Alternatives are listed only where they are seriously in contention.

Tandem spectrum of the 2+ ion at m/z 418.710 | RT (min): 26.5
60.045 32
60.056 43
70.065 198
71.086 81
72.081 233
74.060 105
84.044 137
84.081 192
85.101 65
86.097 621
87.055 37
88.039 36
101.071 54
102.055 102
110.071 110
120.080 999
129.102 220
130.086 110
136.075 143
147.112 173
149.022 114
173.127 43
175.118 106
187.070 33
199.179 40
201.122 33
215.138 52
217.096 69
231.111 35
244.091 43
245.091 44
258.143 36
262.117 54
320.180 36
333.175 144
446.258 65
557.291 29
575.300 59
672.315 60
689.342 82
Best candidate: FNELGEK
Est. probability: 95%
Chemical formula: C37H57N9O13 | Intensity explained: 67% | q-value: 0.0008 | Precursor neutral mass: 835.405 Da | Order not fixed by the main ion series: G5-E6
Assignments: y1 = 147.11, y3 = 333.18, y4 = 446.26, y5 = 575.30, y6 = 689.34, b2 = 262.12, y1-H2O = 129.10, y1-NH3 = 130.09, y2-H2O = 258.14, y5-H2O = 557.29, y6-NH3 = 672.32, b2-NH3 = 245.09, int GE = 187.07, int NE = 244.09, imm(E-H2O) = 84.04, imm(K-NH3) = 84.08, imm(L/I) = 86.10, imm(N) = 87.06, imm(E) = 102.06, imm(F) = 120.08

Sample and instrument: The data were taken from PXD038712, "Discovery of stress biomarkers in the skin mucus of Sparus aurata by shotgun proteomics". Origin (species): Sparus aurata. Experimental condition: material: skin mucus; treatment: hypoxia. Proteolytic enzyme: trypsin. Spectrometer: Q Exactive.